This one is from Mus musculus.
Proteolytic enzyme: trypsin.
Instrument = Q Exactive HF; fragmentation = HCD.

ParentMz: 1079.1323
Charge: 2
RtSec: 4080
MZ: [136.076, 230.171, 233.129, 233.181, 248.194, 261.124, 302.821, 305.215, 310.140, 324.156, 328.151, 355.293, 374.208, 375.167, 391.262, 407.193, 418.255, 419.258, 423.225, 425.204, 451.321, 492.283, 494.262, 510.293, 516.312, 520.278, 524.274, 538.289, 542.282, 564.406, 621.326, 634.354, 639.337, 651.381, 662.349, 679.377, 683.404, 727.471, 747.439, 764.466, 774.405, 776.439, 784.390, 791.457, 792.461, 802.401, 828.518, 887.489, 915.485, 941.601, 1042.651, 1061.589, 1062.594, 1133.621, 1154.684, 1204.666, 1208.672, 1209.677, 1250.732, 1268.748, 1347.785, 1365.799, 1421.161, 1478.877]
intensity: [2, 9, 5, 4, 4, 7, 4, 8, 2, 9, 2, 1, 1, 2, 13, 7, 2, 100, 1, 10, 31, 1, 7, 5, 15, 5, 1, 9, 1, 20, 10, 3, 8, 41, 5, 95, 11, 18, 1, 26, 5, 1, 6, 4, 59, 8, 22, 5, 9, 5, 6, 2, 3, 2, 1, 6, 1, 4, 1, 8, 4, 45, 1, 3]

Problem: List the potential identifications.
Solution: [+304.2071]-NPYLPPETITYLK[+304.2071] [99%]

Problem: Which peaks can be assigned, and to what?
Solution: 451.32 [y1 +K[+304.2071]], 564.41 [y2 +L], 727.47 [y3 +Y], 828.52 [y4 +T], 941.60 [y5 +I], 1042.65 [y6 +T], 1268.75 [y8 +PE], 1365.80 [y9 +P], 683.40 [y9^2+], 1478.88 [y10 +L], 419.26 [b1 +[+304.2071]-N], 516.31 [b2 +P], 679.38 [b3 +Y], 792.46 [b4 +L], 1250.73 [y8-H2O], 1347.79 [y9-H2O], 662.35 [b3-NH3], 391.26 [a1], 651.38 [a3], 764.47 [a4], 233.13 [int PY-CO], 261.12 [int PY], 310.14 [int PET-H2O], 324.16 [int PPE], 328.15 [int PET], 374.21 [int PYL], 425.20 [int PPET], 538.29 [int PPETI], 542.28 [int PETIT], 639.34 [int PPETIT], 136.08 [Y immonium], 305.22 [intact tag]

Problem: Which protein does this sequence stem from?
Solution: Apolipoprotein D (Apod, P51910), residues 152 to 164.

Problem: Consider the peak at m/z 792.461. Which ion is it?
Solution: That peak, m/z 792.461, is b4: the first 4 residues (NPYL), charge 1+.